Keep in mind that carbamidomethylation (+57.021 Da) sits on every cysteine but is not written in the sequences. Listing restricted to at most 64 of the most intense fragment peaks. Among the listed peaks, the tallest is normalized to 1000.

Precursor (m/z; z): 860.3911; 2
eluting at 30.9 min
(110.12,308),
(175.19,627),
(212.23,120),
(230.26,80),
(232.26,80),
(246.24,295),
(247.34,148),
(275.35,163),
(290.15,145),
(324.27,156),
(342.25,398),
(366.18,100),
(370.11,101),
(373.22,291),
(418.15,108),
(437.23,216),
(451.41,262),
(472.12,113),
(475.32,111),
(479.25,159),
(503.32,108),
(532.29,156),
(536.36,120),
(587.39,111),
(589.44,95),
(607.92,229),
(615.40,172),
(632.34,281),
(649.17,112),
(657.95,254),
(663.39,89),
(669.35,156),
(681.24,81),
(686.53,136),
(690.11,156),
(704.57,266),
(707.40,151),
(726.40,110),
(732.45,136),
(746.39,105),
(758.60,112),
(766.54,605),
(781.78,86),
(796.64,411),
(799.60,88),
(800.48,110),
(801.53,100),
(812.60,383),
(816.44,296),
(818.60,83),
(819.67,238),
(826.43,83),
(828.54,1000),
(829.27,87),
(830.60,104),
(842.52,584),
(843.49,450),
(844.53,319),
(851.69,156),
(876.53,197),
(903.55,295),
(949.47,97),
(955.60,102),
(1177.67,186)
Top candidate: FGHHGGNHPVKDM[Oxidation]DR 99%
Chemical formula: C72H106N26O22S; Calculated mass: 1718.7696 Da; Error: -1.1 ppm; Explained intensity: 26%; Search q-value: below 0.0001; Precursor neutral mass: 1718.768 Da; Residues whose order the peaks leave open: F1-G2, G6-N7, P9-D12
Peak annotations: 110.12 immonium H; 175.19 y1; 290.15 y2; 324.27 b3-H2O; 342.25 b3; 437.23 y3; 479.25 b4; 536.36 b5; 663.39 y5-NH3; 690.11 y12++; 707.40 b7; 758.60 y13++; 816.44 a8; 826.43 b8-H2O; 851.69 precursor-H2O++; 876.53 y7

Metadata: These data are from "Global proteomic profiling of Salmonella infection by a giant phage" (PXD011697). Recorded for this sample: organism: Salmonella enterica serovar Typhimurium; material: cells; medium: M9CA medium with glucose. Cleavage enzyme: trypsin. MS used: Orbitrap Fusion Lumos. Fragment m/z values are accurate only to about 0.5.